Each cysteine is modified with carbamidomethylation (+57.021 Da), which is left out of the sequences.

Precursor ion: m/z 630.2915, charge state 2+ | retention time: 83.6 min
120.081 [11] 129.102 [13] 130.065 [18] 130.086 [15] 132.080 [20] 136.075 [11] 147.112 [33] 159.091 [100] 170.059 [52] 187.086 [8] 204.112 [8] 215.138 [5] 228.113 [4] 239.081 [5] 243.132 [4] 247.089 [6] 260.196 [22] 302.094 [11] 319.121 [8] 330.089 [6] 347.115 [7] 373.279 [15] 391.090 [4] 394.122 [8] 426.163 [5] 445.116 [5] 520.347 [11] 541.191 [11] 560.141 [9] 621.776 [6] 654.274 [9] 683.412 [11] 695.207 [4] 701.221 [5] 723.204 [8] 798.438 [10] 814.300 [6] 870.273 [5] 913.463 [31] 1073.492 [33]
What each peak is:
120.081  imm(F)
129.102  y1-H2O
130.086  y1-NH3
136.075  imm(Y)
147.112  y1
159.091  imm(W)
260.196  y2
319.121  a2
347.115  b2
373.279  y3
391.090  int(CDD)
394.122  int(DDY)
426.163  int(DYF)
520.347  y4
541.191  int(DDYF)
621.776  precursor-NH3++
683.412  y5
798.438  y6
913.463  y7
1073.492  y8
Sequence: WCDDYFLIK
P(correct): 99%
Next best: n/a
Formula: C60H82N12O16S; Theoretical neutral mass: 1258.5692 Da; Intensity explained: 65%; Bond coverage: 8 of 8; From protein: coproporphyrinogen oxidase (AXG93_1615s1590, A0A176VWI0); Location: 283-291

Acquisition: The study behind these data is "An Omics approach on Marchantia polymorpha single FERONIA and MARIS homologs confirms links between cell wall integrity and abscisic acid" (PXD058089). Species of origin: Marchantia polymorpha. Sample conditions: run type: fraction series; material: thallus with rhizoids; pooled conditions: Tak-1, Tak-2, Mpfer-1, Mpmri-1; extract: strong cation exchange fractionation; fraction: SCX fraction 7. The peptides result from digestion with trypsin. The peptide ions were fragmented by HCD; the mass spectrometer was Q Exactive Plus.